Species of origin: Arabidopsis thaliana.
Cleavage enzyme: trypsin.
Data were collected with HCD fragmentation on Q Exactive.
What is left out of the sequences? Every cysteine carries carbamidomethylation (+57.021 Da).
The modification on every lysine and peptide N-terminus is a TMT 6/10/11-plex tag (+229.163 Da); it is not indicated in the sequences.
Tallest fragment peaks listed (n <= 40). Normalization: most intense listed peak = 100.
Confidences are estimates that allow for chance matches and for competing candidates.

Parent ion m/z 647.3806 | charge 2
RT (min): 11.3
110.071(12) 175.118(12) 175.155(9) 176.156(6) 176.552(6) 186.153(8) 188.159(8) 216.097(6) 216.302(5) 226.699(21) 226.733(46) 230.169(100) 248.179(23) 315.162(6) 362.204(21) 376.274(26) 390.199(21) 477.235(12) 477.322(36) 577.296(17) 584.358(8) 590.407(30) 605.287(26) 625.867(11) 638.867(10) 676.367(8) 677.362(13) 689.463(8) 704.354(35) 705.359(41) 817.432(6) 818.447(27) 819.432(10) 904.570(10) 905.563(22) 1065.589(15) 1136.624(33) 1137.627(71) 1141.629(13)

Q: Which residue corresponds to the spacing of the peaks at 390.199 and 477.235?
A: The observed gap, 87.036, agrees with the residue mass of serine (S), 87.032.

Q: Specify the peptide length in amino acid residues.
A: Residue count: 7.

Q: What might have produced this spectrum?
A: CSQVITK
Confidence: 99%

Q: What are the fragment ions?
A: 230.169 is tag ion; 477.322 is y2; 704.354 is b4; 590.407 is y3; 605.287 is b3; 376.274 is y1; 362.204 is a1; 390.199 is b1; 577.296 is a3; 477.235 is b2; 638.867 is precursor-17^2+; 904.570 is y6; 689.463 is y4; 676.367 is a4; 315.162 is internal-SQV; 817.432 is b5

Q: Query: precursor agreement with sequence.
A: The expected m/z is 647.3837, making the error -4.8 ppm.

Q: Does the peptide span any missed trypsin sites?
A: Zero.

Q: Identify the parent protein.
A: Coatomer subunit gamma (At4g34450, Q0WW26), residues 46 to 52.

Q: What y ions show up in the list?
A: y1, y2, y3, y4 and y6.